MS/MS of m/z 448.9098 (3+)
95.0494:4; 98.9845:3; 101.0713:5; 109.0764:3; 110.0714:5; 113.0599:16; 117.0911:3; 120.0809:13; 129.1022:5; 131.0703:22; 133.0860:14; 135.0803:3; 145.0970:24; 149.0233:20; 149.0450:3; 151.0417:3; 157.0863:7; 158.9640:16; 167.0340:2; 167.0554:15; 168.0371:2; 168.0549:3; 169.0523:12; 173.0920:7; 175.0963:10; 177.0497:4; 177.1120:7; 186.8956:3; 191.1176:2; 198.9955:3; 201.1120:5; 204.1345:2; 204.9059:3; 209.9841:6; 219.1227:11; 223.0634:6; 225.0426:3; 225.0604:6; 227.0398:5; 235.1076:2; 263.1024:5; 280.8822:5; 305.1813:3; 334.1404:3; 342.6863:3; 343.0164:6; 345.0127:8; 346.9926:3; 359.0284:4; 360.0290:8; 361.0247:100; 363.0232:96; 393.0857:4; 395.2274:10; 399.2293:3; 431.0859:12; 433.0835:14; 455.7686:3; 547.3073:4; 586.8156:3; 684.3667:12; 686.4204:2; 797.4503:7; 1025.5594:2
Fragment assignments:
204.1345 → y2 +GK
305.1813 → y3 +T
547.3073 → y5 +LE
684.3667 → y6 +H
342.6863 → y6++
797.4503 → y7 +I
399.2293 → y7++
455.7686 → y8++ +I
1025.5594 → y9 +D
586.8156 → y10++ +F
173.0920 → b2 +TA
129.1022 → y1-H2O
145.0970 → a2
110.0714 → immonium H
120.0809 → immonium F
Peptide call: TAFDIIHLETGK 99%
PTMs: none | Molecular formula: C61H97N15O19 | Calculated mass: 1343.7085 Da | Error: -0.7 ppm | Intensity explained: 16% | Bonds covered: 8 of 11 | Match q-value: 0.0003 | Source protein: Small ribosomal subunit protein uS7 (rps7, A0A060HG35) | Location: 92-103 | Precursor neutral mass: 1343.708 Da | Residues the ladder does not order: T1-A2, L8-E9, G11-K12

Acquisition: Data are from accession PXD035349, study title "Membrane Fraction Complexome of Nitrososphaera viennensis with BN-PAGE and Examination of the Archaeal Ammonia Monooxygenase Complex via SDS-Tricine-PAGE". The sample material stems from Nitrososphaera viennensis EN76. Experimental condition: strain: EN76; material: membrane fraction; medium: freshwater medium with ammonium chloride and pyruvate; setting: continuous bioreactor culture; extract: n-dodecyl-beta-D-maltoside solubilised membrane proteins, gel bands. For digestion, trypsin was used. The instrument in this experiment was Q Exactive HF. Note that fragments of known charge are reported as if singly charged.